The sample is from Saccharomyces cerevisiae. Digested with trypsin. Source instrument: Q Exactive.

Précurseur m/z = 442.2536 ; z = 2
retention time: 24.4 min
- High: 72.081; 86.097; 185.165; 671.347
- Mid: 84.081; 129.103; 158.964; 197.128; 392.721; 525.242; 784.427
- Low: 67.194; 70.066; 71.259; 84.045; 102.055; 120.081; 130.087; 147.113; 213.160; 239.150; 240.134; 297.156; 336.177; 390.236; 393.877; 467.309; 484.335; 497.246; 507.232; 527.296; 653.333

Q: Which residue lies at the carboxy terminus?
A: K = lysine.

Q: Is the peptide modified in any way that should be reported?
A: No modifications to list.

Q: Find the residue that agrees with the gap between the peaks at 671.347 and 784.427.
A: The peaks are 113.080 apart, matching leucine or isoleucine (L/I) with residue mass 113.084.

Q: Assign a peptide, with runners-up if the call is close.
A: VIGSHSGVK - 0.99

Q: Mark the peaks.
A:
147.113: y1
390.236: y4
527.296: y5
671.347: y7
336.177: y7++
784.427: y8
392.721: y8++
213.160: b2
129.103: y1-H2O
130.087: y1-NH3
653.333: y7-H2O
185.165: a2
72.081: imm(V)
84.081: imm(K-NH3)
86.097: imm(L/I)

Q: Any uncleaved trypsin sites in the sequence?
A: Zero missed sites.